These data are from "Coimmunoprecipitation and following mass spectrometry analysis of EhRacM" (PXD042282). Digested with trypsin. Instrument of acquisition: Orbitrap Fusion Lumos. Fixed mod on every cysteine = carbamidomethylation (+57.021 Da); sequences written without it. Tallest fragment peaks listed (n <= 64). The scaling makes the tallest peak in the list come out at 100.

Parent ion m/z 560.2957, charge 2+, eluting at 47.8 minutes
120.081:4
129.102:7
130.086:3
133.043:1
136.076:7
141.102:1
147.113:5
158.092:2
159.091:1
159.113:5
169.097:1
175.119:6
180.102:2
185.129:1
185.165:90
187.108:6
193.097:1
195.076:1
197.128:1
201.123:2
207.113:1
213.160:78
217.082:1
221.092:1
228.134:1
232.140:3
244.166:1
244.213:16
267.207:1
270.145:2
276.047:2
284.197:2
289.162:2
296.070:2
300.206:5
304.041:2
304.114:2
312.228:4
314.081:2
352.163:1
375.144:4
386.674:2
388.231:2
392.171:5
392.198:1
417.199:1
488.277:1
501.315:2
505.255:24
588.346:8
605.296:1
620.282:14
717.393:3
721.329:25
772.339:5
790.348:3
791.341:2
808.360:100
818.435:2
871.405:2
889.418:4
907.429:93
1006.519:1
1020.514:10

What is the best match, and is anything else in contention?
VLVSTDLCGR
Est. probability: 0.99

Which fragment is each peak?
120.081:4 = unassigned
129.102:7 = unassigned
130.086:3 = unassigned
133.043:1 = C(cam) immonium
136.076:7 = unassigned
141.102:1 = unassigned
147.113:5 = unassigned
158.092:2 = y(1)-NH3+
159.091:1 = unassigned
159.113:5 = int VS-CO
169.097:1 = int VS-H2O
175.119:6 = y(1)+
180.102:2 = unassigned
185.129:1 = unassigned
185.165:90 = a(2)+
187.108:6 = int VS
193.097:1 = unassigned
195.076:1 = unassigned
197.128:1 = unassigned
201.123:2 = unassigned
207.113:1 = unassigned
213.160:78 = b(2)+
217.082:1 = int TD
221.092:1 = unassigned
228.134:1 = unassigned
232.140:3 = y(2)+
244.166:1 = unassigned
244.213:16 = unassigned
267.207:1 = unassigned
270.145:2 = unassigned
276.047:2 = unassigned
284.197:2 = unassigned
289.162:2 = unassigned
296.070:2 = unassigned
300.206:5 = unassigned
304.041:2 = unassigned
304.114:2 = int STD
312.228:4 = b(3)+
314.081:2 = unassigned
352.163:1 = y(6)-H2O++
375.144:4 = y(3)-NH3+
386.674:2 = unassigned
388.231:2 = unassigned
392.171:5 = y(3)+
392.198:1 = unassigned
417.199:1 = int STDL
488.277:1 = unassigned
501.315:2 = unassigned
505.255:24 = y(4)+
588.346:8 = unassigned
605.296:1 = unassigned
620.282:14 = y(5)+
717.393:3 = unassigned
721.329:25 = y(6)+
772.339:5 = unassigned
790.348:3 = y(7)-H2O+
791.341:2 = y(7)-NH3+
808.360:100 = y(7)+
818.435:2 = unassigned
871.405:2 = unassigned
889.418:4 = y(8)-H2O+
907.429:93 = y(8)+
1006.519:1 = unassigned
1020.514:10 = y(9)+

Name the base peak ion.
The peak at m/z 808.360 is the ion y(7)+, which here means the last 7 residues (STDLCGR), charge 1+.

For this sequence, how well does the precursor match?
Calc. m/z 560.2950, error +1.3 ppm.

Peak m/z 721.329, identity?
The peak at m/z 721.329 is y(6)+: the last 6 residues (TDLCGR), charge 1+.

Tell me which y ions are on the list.
y1, y2, y3, y4, y5, y6, y7, y8 and y9.